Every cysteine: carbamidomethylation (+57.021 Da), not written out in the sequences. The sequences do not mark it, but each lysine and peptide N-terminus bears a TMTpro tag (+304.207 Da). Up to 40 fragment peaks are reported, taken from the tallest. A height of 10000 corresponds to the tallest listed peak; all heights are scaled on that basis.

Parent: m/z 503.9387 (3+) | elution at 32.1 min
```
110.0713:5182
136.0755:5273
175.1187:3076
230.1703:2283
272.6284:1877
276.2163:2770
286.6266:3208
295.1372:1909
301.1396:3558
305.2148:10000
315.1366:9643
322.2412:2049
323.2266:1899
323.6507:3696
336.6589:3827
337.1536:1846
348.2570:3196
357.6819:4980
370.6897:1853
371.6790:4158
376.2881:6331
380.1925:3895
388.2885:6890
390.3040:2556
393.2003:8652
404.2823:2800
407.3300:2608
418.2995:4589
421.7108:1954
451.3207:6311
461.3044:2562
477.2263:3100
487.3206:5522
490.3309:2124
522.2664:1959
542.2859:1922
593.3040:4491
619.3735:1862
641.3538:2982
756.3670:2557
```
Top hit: GCAYIVMVHR (very strong)
Modifications: only the fixed ones; Theoretical neutral mass: 1508.7917 Da; Backbone bonds with an ion: 6 of 9; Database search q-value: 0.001; From protein: SR-related and CTD-associated factor 4 (SCAF4, O95104); Protein's organism: Homo sapiens; Order not fixed by the main ion series: G1-C2, M7-H9
Fragment annotation:
110.0713	imm H
136.0755	imm Y
175.1187	y1
305.2148	tag ion
522.2664	b2
542.2859	y4
593.3040	b3
641.3538	y5
756.3670	b4

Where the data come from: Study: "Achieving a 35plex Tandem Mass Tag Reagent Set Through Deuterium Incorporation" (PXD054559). Organism(s): Homo sapiens. Sample conditions: material: cells. Protease: trypsin. Fragmentation used: HCD.